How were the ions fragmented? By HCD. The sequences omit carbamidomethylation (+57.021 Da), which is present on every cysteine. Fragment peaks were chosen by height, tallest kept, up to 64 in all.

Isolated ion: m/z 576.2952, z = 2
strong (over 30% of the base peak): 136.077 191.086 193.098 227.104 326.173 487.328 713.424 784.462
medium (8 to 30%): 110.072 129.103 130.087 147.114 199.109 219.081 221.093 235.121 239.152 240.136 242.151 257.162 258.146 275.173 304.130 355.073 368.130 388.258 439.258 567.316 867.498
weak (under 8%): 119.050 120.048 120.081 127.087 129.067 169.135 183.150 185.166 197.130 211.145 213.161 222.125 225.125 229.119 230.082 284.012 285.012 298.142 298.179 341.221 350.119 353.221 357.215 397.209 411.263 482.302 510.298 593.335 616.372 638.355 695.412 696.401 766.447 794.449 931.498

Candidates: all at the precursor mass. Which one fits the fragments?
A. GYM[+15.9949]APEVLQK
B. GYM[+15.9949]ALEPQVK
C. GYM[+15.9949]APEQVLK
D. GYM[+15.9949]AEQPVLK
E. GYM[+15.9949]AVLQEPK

Answer: A, GYM[+15.9949]APEVLQK.

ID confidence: near certain, 99%
Peaks accounted for: y1-H2O (129.103), y1-NH3 (130.087), Y immonium (136.077), y1 (147.114), internal VL-CO (185.166), internal M[+15.9949]A-CO (191.086), a2 (193.098), internal PE-CO (199.109), internal VL (213.161), internal M[+15.9949]A (219.081), b2 (221.093), internal PE (227.104), internal EV (229.119), internal LQ (242.151), y2-H2O (257.162), y2-NH3 (258.146), y2 (275.173), internal APE (298.142), b3-CH4SO (304.130), internal PEV (326.173), internal VLQ (341.221), b3-H2O (350.119), y6++ (357.215), b3 (368.130), y3 (388.258), internal APEV (397.209), internal PEVL (439.258), y4 (487.328), internal PEVLQ (567.316), y5 (616.372), y6-H2O (695.412), y6-NH3 (696.401), y6 (713.424), y7-H2O (766.447), y7 (784.462), y8-CH4SO (867.498), y8 (931.498)